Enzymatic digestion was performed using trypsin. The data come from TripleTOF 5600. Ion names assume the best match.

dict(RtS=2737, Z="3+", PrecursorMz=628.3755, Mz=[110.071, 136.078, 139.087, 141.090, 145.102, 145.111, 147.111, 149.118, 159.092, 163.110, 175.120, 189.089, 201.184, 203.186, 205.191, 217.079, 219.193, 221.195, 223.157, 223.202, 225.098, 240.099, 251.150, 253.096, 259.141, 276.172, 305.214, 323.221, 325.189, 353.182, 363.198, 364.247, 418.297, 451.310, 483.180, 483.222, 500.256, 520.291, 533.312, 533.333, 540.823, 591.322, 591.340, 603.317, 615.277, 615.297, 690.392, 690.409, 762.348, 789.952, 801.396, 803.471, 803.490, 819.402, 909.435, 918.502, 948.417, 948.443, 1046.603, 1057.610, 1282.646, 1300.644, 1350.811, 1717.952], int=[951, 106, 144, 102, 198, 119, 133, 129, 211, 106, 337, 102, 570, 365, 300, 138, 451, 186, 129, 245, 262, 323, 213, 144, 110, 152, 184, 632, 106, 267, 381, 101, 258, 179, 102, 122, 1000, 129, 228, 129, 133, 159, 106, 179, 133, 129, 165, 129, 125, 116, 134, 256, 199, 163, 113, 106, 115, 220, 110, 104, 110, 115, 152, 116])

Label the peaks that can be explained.
175.120: y1
276.172: y2
520.291: y4
591.322: y5
690.392: y6
803.490: y7
918.502: y8
1350.811: y9
418.297: b1
533.333: b2
540.823: b4++
259.141: y2-NH3
305.214: tag ion

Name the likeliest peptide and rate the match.
(+304.21)-LDK(+304.21)DIVALMTR
Assignment confidence: 0.99

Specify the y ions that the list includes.
y1, y2, y4, y5, y6, y7, y8 and y9.

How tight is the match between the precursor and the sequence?
theoretical_mz=628.3797; error=-6.6 ppm.

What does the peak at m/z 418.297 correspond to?
m/z 418.297 represents b1, namely the first residue (L), charge 1+.